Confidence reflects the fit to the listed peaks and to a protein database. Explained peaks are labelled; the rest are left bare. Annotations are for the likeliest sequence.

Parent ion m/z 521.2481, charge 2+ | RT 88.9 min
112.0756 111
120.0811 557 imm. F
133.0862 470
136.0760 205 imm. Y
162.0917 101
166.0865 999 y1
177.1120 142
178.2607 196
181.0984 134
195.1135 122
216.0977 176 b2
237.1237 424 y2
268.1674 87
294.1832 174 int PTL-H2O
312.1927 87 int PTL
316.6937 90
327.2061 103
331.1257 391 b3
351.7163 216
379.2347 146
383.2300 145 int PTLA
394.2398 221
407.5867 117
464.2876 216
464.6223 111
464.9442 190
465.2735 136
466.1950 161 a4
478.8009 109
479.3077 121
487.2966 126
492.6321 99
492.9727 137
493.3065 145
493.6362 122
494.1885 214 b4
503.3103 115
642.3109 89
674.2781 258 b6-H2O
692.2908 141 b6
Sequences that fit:
#1 SQDYPTLAF [99%]
PTMs: none
Calculated mass: 1040.4815 Da
Mass error: +0.2 ppm
Bond coverage: 6 of 8
Source protein: Nucleolar GTP-binding protein 2 (GNL2, Q13823)
Residues: 273-281
Neutral mass: 1040.482 Da

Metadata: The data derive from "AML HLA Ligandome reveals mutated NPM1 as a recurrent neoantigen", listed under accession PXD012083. The sample was sourced from Homo sapiens. Sample details: clinical group: acute myeloid leukemia; extract: HLA-bound peptides (immunoprecipitation). A protease was not used on the sample before the peptides were measured. The experiment used HCD for fragmentation.